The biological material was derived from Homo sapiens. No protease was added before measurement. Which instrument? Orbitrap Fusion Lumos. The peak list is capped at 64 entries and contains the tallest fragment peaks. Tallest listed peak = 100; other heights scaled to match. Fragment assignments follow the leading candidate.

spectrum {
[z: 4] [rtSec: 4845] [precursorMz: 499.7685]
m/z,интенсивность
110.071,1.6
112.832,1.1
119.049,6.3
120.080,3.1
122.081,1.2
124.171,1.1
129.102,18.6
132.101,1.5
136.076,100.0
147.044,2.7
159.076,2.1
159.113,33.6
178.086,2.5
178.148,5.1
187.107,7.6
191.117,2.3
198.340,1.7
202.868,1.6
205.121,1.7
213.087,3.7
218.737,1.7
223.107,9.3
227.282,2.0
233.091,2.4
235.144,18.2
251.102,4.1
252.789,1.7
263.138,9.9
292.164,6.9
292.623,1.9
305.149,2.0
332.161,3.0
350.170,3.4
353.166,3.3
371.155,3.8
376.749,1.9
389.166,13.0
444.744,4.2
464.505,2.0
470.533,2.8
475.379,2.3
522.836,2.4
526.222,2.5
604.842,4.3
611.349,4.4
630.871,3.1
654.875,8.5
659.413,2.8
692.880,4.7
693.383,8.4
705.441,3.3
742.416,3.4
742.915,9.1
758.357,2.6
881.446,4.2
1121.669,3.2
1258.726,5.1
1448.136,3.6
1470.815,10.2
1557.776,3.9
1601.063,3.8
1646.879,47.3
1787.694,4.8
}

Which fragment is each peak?
110.071: H immonium, 136.076: Y immonium, 159.076: y2-18, 159.113: int(SV-28), 187.107: int(SV), 213.087: int(PD), 223.107: a2, 233.091: b2-18, 235.144: int(VY-28), 251.102: b2, 263.138: int(VY), 292.164: int(YK), 332.161: b3-18, 350.170: b3, 371.155: y4-18, 389.166: y4, 526.222: y5, 611.349: y11^2, 692.880: y12^2, 742.416: y13^2, 881.446: y8, 1470.815: b12, 1646.879: y14

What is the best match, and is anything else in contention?
#1 YSVYVYKVLKQVHPDTG (confidence 0.99)

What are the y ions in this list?
y4, y5, y8, y11, y12, y13 and y14.

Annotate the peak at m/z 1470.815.
Ion: b12. m/z: 1470.815. Corresponds to the first 12 residues (YSVYVYKVLKQV), charge 1+.

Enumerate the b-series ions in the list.
b2, b3 and b12.

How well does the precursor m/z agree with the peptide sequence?
The error is -0.8 ppm, given a calculated m/z of 499.7689.